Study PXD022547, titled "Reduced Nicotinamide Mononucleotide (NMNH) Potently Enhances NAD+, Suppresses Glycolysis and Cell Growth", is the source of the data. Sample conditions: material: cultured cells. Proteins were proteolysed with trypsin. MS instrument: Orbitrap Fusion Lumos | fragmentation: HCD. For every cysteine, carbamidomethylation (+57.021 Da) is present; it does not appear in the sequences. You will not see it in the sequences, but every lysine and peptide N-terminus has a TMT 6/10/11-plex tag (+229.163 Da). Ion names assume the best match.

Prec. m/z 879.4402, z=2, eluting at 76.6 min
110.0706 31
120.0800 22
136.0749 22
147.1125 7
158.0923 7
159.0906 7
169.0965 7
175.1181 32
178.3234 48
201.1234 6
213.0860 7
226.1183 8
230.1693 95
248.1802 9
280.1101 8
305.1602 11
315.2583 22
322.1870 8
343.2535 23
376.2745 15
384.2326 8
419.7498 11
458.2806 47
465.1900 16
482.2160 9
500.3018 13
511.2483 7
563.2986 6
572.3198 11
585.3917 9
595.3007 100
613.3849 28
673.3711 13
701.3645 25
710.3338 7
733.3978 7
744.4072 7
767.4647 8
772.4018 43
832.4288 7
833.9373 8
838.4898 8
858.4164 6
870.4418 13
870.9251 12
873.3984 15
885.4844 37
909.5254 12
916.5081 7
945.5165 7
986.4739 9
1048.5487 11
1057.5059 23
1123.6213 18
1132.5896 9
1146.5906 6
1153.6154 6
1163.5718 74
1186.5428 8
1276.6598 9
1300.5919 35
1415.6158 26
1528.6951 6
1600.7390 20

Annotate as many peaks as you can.
120.0800 (Imm-F), 136.0749 (Imm-Y), 158.0923 (y1-NH3), 175.1181 (y1), 230.1693 (whole tag), 305.1602 (y2-NH3), 315.2583 (a1), 322.1870 (y2), 343.2535 (b1), 458.2806 (b2), 465.1900 (y3-NH3), 482.2160 (y3), 572.3198 (b3), 595.3007 (y4), 673.3711 (a4), 701.3645 (b4), 710.3338 (y5), 744.4072 (a5), 772.4018 (b5), 870.4418 (precursor-H2O++), 870.9251 (precursor-NH3++), 873.3984 (y6), 885.4844 (b6), 986.4739 (y7), 1048.5487 (b7), 1057.5059 (y8), 1163.5718 (b8), 1186.5428 (y9), 1276.6598 (b9), 1300.5919 (y10), 1415.6158 (y11)

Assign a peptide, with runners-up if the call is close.
IDNEALYDICFR
How sure: confident, 99%